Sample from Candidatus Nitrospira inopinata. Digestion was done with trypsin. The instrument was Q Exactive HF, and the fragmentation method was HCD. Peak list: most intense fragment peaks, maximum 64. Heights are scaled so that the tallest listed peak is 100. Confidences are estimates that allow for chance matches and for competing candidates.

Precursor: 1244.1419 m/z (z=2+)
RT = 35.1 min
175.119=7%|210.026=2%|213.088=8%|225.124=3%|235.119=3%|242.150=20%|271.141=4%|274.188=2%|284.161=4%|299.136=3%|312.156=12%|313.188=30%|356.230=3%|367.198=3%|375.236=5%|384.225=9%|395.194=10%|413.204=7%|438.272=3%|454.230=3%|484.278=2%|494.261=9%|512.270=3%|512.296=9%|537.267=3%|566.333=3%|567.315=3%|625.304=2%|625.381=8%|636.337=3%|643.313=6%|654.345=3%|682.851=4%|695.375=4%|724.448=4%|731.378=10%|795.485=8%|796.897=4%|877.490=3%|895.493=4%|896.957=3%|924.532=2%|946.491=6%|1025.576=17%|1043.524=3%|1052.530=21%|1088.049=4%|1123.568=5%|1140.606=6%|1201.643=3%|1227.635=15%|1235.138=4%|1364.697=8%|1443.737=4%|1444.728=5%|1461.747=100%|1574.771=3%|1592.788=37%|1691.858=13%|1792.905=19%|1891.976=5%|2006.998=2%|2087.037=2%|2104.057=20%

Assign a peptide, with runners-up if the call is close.
LQAAPDVTVMPHSDTEAVIHTVR
Confidence: 99%

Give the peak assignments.
y13 1461.747
y14 1592.788
b3 313.188
y19^2+ 1052.530
y19 2104.057
b2 242.150
y16 1792.905
y9 1025.576
y11 1227.635
y15 1691.858
int. PDV 312.156
y13^2+ 731.378
y4 512.296
b4 384.225
y7 795.485
int. PD 213.088
y5 625.381
y12 1364.697
y1 175.119
int. PDVT 413.204
y17^2+ 946.491
int. PDVTVM 643.313
y10 1140.606
y13-17 1444.728
y3 375.236
y17 1891.976
y20^2+ 1088.049
y12^2+ 682.851
y13-18 1443.737
b7 695.375
int. QAA 271.141
p-18^2+ 1235.138
b9 895.493
y6 724.448
y14^2+ 796.897
int. PDVTV 512.270
y19-18^2+ 1043.524
y14-18 1574.771
b4-17 367.198
a4 356.230
b2-17 225.124
y16^2+ 896.957
int. PH 235.119
y18 2006.998
y8 924.532
y19-17 2087.037
y2 274.188